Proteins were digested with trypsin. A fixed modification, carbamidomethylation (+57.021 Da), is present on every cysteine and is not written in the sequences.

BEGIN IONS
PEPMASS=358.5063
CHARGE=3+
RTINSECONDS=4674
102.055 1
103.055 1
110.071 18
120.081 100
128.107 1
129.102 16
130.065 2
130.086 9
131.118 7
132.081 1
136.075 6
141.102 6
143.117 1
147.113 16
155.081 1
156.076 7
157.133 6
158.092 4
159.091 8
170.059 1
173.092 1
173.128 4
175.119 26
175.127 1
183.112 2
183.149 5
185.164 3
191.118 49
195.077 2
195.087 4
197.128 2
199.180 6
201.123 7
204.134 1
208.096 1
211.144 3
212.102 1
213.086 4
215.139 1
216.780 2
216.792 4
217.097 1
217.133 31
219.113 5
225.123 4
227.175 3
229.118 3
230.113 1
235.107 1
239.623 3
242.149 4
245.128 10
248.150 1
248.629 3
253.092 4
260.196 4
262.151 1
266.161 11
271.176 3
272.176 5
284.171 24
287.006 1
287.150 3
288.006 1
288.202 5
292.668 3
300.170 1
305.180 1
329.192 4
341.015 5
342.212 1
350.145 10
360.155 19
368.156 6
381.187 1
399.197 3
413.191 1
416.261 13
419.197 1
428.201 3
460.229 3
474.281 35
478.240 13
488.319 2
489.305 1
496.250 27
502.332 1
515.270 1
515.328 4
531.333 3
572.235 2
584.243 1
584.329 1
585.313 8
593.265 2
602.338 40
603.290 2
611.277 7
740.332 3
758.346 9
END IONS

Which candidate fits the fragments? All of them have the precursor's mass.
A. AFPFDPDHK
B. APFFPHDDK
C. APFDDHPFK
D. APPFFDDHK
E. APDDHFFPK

Option A, AFPFDPDHK.

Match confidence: secure
Fragment matches: imm F (120.081), a2 (191.118), internal-FP-28 (217.133), y4 (496.250), y2 (284.171), internal-PFD (360.155), imm H (110.071), y1-18 (129.102), y1 (147.113), y4-18 (478.240), y2-18 (266.161), internal-FP (245.128), internal-PDH (350.145), y1-17 (130.086), y6 (758.346), y5 (611.277), b2 (219.113), internal-DH (253.092), internal-DP (213.086), y4-18(2+) (239.623), y3 (399.197), y4(2+) (248.629), y6-18 (740.332), y7(2+) (428.201), internal-PFDPD (572.235), y5-18 (593.265), y7-18(2+) (419.197), y3-18 (381.187)